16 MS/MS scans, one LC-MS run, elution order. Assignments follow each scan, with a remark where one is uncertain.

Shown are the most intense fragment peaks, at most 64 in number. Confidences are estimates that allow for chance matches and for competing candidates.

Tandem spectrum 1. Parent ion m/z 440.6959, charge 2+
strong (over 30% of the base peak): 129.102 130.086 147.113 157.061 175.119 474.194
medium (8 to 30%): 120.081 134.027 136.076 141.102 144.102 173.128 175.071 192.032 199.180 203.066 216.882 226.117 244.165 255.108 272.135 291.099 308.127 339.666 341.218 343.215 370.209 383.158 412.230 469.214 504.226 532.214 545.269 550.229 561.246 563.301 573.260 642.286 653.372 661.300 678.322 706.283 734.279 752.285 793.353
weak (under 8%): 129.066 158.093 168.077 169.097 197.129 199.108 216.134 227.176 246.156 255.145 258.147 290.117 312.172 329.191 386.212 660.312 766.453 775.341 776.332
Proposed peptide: SKDNQC[+58.0055]K, likely; SDQQM[+15.9949]QK, long shot
Different peptides fit this precursor.
What each peak is, taking the likeliest candidate: 147.11 = y1; 308.13 = y2; 550.23 = y4; 793.35 = y6; 216.13 = b2; 573.26 = b5; 734.28 = b6; 129.10 = y1-H2O; 130.09 = y1-NH3; 290.12 = y2-H2O; 291.10 = y2-NH3; 775.34 = y6-H2O; 776.33 = y6-NH3; 199.11 = b2-NH3; 545.27 = a5; 706.28 = a6

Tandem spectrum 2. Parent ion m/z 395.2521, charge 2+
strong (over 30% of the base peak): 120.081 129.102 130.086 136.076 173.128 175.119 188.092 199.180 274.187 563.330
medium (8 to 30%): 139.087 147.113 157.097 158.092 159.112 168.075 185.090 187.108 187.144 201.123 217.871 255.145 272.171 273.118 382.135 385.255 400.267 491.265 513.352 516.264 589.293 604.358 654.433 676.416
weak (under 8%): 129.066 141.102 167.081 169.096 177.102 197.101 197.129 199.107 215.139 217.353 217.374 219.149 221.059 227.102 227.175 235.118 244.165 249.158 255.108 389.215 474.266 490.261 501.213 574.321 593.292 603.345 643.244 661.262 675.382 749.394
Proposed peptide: no confident match

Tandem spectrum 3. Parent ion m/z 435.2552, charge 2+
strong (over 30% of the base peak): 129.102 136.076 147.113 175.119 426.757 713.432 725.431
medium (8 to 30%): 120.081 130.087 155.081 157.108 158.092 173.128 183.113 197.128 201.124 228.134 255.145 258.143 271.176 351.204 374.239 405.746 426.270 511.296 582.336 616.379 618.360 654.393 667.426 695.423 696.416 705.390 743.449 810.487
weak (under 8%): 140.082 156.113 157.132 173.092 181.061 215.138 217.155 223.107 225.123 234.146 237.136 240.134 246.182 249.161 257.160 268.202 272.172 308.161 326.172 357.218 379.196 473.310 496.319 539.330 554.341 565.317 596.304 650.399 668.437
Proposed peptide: unassigned

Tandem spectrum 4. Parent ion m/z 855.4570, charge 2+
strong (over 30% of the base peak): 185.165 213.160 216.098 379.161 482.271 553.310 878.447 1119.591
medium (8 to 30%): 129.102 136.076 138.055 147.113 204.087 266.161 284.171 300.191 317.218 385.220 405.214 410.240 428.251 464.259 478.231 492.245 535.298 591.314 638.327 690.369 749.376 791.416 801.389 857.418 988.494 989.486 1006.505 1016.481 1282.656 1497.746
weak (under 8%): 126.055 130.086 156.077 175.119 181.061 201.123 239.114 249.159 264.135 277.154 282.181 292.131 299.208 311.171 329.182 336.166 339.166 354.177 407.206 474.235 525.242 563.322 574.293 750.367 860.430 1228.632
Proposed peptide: VISQYLQSTHAPTHK, near certain
What each peak is: 147.11 = y1; 284.17 = y2; 385.22 = y3; 482.27 = y4; 553.31 = y5; 690.37 = y6; 791.42 = y7; 878.45 = y8; 1006.51 = y9; 1119.59 = y10; 1282.66 = y11; 1497.75 = y13; 749.38 = y13 2+; 213.16 = b2; 300.19 = b3; 428.25 = b4; 591.31 = b5; 1228.63 = b11; 129.10 = y1-H2O; 130.09 = y1-NH3; 266.16 = y2-H2O; 464.26 = y4-H2O; 535.30 = y5-H2O; 860.43 = y8-H2O; 988.49 = y9-H2O; 989.49 = y9-NH3; 282.18 = b3-H2O; 410.24 = b4-H2O; 185.17 = a2; 563.32 = a5; 201.12 = int. IS; 216.10 = int. SQ; 239.11 = int. TH; 249.16 = int. YL-CO; 264.14 = int. QY-CO; 277.15 = int. YL; 292.13 = int. QY; 311.17 = int. ISQ-H2O; 329.18 = int. ISQ; 336.17 = int. PTH; 379.16 = int. SQY; 405.21 = int. QYL; 407.21 = int. THAP; 492.25 = int. ISQY; 136.08 = imm. Y

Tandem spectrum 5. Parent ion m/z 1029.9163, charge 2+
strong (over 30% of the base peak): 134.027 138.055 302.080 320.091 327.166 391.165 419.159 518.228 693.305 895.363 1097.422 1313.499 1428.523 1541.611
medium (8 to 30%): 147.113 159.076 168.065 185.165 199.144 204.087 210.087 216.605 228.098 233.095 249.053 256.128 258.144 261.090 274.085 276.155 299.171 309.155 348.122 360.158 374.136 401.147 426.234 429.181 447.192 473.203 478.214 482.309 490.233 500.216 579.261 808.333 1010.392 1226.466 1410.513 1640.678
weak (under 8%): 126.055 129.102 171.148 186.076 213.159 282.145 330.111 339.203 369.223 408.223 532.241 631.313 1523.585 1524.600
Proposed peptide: ASC[+58.0055]VVIDSESDSDNTSDEK, very likely
What each peak is: 147.11 = y1; 276.16 = y2; 478.21 = y4; 579.26 = y5; 693.31 = y6; 808.33 = y7; 895.36 = y8; 1010.39 = y9; 1097.42 = y10; 1226.47 = y11; 1313.50 = y12; 1428.52 = y13; 1541.61 = y14; 1640.68 = y15; 159.08 = b2; 320.09 = b3; 419.16 = b4; 518.23 = b5; 631.31 = b6; 129.10 = y1-H2O; 258.14 = y2-H2O; 1410.51 = y13-H2O; 1523.59 = y14-H2O; 302.08 = b3-H2O; 401.15 = b4-H2O; 500.22 = b5-H2O; 391.17 = a4; 490.23 = a5; 171.15 = int. VV-CO; 185.17 = int. VI-CO; 199.14 = int. VV; 213.16 = int. VI; 233.10 = int. C[+58.0055]V-CO; 249.05 = int. SC[+58.0055]; 261.09 = int. C[+58.0055]V; 330.11 = int. SC[+58.0055]V-H2O; 348.12 = int. SC[+58.0055]V; 360.16 = int. C[+58.0055]VV; 447.19 = int. SC[+58.0055]VV; 1524.60 = y14-H2O iso1

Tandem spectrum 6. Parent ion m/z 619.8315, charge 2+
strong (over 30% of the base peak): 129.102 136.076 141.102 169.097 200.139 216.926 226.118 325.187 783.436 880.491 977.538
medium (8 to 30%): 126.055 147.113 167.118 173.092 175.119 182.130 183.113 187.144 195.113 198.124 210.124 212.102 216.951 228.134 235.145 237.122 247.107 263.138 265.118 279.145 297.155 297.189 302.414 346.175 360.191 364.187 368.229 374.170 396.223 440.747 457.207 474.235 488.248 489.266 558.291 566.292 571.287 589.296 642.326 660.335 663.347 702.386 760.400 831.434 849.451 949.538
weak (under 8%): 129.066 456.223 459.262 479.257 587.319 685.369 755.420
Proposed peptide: none found

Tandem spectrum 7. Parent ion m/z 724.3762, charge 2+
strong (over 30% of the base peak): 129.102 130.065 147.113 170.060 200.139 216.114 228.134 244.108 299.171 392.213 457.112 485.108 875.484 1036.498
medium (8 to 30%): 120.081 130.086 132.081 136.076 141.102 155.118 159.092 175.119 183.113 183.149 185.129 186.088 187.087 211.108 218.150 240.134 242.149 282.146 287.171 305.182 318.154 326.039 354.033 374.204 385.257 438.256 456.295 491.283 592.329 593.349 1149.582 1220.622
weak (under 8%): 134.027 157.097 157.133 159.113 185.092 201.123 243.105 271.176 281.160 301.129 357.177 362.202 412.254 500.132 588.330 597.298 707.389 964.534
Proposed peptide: NLALC[+58.0055]PANHAPLR, very likely
What each peak is: 175.12 = y1; 385.26 = y3; 456.30 = y4; 593.35 = y5; 707.39 = y6; 875.48 = y8; 1036.50 = y9; 1149.58 = y10; 1220.62 = y11; 228.13 = b2; 299.17 = b3; 412.25 = b4; 211.11 = b2-NH3; 281.16 = b3-H2O; 282.15 = b3-NH3; 200.14 = a2; 271.18 = a3

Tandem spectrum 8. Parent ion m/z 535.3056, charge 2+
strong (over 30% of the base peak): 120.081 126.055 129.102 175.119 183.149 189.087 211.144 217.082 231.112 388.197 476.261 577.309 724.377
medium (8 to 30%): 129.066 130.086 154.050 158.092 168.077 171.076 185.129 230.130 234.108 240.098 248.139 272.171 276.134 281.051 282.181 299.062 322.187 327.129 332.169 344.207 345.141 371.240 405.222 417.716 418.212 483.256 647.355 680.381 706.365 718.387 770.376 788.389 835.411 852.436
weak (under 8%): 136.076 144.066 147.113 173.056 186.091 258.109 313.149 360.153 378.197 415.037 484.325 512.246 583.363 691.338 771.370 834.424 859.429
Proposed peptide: KFFGVISSGK, toss-up
What each peak is: 147.11 = y1; 378.20 = y4; 129.10 = y1-H2O; 130.09 = y1-NH3; 405.22 = b3-H2O; 120.08 = imm. F

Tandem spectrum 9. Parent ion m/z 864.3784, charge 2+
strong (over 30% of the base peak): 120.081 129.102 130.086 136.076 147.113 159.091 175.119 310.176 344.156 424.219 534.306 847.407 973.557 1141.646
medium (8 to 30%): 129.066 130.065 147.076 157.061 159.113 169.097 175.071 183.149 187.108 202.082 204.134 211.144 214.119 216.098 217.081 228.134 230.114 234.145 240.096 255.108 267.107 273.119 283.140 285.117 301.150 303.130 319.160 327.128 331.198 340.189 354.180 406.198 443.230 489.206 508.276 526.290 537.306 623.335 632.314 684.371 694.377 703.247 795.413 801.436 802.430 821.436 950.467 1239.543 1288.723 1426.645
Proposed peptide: SSQWC[+58.0055]QEHFLNYK, very likely
What each peak is: 147.11 = y1; 310.18 = y2; 424.22 = y3; 537.31 = y4; 684.37 = y5; 821.44 = y6; 950.47 = y7; 1239.54 = y9; 175.07 = b2; 303.13 = b3; 489.21 = b4; 129.10 = y1-H2O; 130.09 = y1-NH3; 157.06 = b2-H2O; 285.12 = b3-H2O; 147.08 = a2; 120.08 = imm. F; 136.08 = imm. Y; 159.09 = imm. W

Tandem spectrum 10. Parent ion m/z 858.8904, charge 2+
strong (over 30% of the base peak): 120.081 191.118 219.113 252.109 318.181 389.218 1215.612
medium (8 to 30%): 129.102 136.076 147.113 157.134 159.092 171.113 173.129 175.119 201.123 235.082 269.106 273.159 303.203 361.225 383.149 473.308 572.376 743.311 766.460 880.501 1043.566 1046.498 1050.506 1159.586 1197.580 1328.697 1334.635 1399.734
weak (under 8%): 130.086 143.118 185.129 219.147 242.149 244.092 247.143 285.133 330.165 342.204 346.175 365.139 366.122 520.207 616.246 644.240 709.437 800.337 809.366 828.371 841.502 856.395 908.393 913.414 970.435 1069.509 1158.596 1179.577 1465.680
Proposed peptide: NHMHFGAITC[+58.0055]AMGIR, very likely
What each peak is: 175.12 = y1; 809.37 = y7; 1050.51 = y10; 1197.58 = y11; 1334.64 = y12; 1465.68 = y13; 252.11 = b2; 383.15 = b3; 520.21 = b4; 1179.58 = y11-H2O; 235.08 = b2-NH3; 365.14 = b3-H2O; 366.12 = b3-NH3; 242.15 = int. GAI; 389.22 = int. FGAI; 120.08 = imm. F

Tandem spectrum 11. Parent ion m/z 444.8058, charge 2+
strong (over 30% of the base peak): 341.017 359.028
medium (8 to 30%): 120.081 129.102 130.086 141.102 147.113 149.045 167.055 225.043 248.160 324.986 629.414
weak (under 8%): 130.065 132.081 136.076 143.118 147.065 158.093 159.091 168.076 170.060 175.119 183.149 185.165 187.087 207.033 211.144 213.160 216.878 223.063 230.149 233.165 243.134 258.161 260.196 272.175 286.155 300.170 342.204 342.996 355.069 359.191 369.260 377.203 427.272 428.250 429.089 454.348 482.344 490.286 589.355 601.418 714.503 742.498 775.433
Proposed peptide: RLVLFLK, very likely
What each peak is: 147.11 = y1; 260.20 = y2; 369.26 = b3; 482.34 = b4; 629.41 = b5; 742.50 = b6; 129.10 = y1-H2O; 130.09 = y1-NH3; 233.17 = b4-NH3 2+; 454.35 = a4; 601.42 = a5; 714.50 = a6; 120.08 = imm. F

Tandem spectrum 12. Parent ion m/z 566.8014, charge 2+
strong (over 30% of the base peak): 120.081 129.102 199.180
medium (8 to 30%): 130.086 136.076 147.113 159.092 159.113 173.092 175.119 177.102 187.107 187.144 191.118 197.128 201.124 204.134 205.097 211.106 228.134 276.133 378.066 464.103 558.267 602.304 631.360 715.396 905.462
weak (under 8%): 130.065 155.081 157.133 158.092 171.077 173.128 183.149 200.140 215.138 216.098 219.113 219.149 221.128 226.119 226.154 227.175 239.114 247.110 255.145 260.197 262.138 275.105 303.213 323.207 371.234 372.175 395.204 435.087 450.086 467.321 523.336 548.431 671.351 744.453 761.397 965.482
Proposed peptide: VQC[+58.0055]ILEELK, very likely
What each peak is: 147.11 = y1; 260.20 = y2; 631.36 = y5; 744.45 = y6; 905.46 = y7; 228.13 = b2; 129.10 = y1-H2O; 130.09 = y1-NH3; 211.11 = b2-NH3; 200.14 = a2

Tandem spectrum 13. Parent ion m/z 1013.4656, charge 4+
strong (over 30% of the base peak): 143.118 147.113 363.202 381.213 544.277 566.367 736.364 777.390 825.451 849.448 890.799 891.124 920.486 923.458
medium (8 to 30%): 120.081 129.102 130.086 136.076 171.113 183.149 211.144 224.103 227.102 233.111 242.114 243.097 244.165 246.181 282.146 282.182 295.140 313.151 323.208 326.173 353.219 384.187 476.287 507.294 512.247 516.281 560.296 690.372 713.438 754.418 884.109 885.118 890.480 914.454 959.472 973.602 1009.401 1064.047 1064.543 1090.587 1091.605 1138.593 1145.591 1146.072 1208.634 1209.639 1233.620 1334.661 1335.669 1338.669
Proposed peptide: GILGYTEDQVVSC[+58.0055]DFNSNSHSSTFDAGAGIALNDNFVK, toss-up
What each peak is: 147.11 = y1; 246.18 = y2; 507.29 = y4; 736.36 = y6; 849.45 = y7; 920.49 = y8; 1090.59 = y10; 171.11 = b2; 129.10 = y1-H2O; 130.09 = y1-NH3; 323.21 = b4-H2O; 143.12 = a2; 120.08 = imm. F; 136.08 = imm. Y

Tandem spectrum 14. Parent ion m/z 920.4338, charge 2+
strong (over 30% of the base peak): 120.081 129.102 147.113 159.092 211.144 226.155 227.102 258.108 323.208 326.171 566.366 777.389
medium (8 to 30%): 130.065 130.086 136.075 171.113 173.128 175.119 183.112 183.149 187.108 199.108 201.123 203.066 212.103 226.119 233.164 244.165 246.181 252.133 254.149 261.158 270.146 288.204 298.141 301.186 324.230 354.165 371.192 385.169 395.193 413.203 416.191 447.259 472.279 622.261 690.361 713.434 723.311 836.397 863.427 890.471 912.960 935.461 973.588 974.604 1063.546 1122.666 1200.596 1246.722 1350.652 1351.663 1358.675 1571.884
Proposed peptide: DSLSSPGNFVLTC[+58.0055]QWK, very likely
What each peak is: 147.11 = y1; 622.26 = y4; 723.31 = y5; 836.40 = y6; 935.46 = y7; 1350.65 = y11; 203.07 = b2; 129.10 = y1-H2O; 130.09 = y1-NH3; 298.14 = b3-H2O; 385.17 = b4-H2O; 1200.60 = b12-H2O; 120.08 = imm. F; 159.09 = imm. W; 1351.66 = y11 iso1

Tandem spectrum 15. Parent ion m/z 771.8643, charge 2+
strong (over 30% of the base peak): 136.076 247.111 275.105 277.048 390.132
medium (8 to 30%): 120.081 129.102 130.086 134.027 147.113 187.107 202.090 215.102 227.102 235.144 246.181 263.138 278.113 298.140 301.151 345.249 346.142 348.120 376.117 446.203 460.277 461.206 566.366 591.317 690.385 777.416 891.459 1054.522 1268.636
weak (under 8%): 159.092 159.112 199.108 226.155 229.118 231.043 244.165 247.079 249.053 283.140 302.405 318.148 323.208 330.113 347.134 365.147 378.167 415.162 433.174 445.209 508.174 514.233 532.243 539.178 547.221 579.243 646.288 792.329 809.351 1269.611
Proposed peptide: IC[+58.0055]DVYNSVMDVVK, very likely
What each peak is: 147.11 = y1; 246.18 = y2; 345.25 = y3; 460.28 = y4; 591.32 = y5; 690.39 = y6; 777.42 = y7; 891.46 = y8; 1054.52 = y9; 275.11 = b2; 390.13 = b3; 129.10 = y1-H2O; 130.09 = y1-NH3; 247.11 = a2; 159.11 = int. SV-CO; 187.11 = int. SV; 215.10 = int. DV; 235.14 = int. VY-CO; 249.05 = int. C[+58.0055]D-CO; 263.14 = int. VY; 277.05 = int. C[+58.0055]D; 278.11 = int. YN; 283.14 = int. NSV-H2O; 301.15 = int. NSV; 318.15 = int. SVM; 346.14 = int. VMD; 347.13 = int. YNS-H2O; 365.15 = int. YNS; 376.12 = int. C[+58.0055]DV; 378.17 = int. DVY; 433.17 = int. SVMD; 445.21 = int. VMDV; 539.18 = int. C[+58.0055]DVY; 136.08 = imm. Y

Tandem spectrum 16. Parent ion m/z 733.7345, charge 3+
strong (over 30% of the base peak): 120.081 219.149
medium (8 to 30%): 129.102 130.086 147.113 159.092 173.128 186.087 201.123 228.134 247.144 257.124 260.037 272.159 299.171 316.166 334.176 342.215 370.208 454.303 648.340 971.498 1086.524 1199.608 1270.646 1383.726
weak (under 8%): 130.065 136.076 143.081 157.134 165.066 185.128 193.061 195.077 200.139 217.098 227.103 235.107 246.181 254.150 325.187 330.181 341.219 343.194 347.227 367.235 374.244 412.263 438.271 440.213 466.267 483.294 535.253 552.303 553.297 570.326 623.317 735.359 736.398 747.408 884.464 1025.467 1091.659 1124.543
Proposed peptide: VFSLAANLIAIDSHVLC[+58.0055]GAVK, very likely
What each peak is: 147.11 = y1; 246.18 = y2; 535.25 = y5; 648.34 = y6; 747.41 = y7; 884.46 = y8; 971.50 = y9; 1086.52 = y10; 1199.61 = y11; 1270.65 = y12; 1383.73 = y13; 247.14 = b2; 334.18 = b3; 129.10 = y1-H2O; 130.09 = y1-NH3; 316.17 = b3-H2O; 219.15 = a2; 143.08 = int. AA; 157.13 = int. LA-CO; 173.13 = int. SL-CO; 185.13 = int. LA; 186.09 = int. AN; 200.14 = int. NL-CO; 201.12 = int. SL; 217.10 = int. FS-H2O; 228.13 = int. NL; 235.11 = int. FS; 254.15 = int. SLA-H2O; 257.12 = int. AAN; 272.16 = int. SLA; 299.17 = int. ANL; 341.22 = int. NLI; 370.21 = int. LAAN; 120.08 = imm. F

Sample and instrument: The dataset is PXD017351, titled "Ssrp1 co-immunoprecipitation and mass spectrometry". Species: Mus musculus. Protease for the digest: trypsin. Mass spectrometer Q Exactive, fragmentation HCD.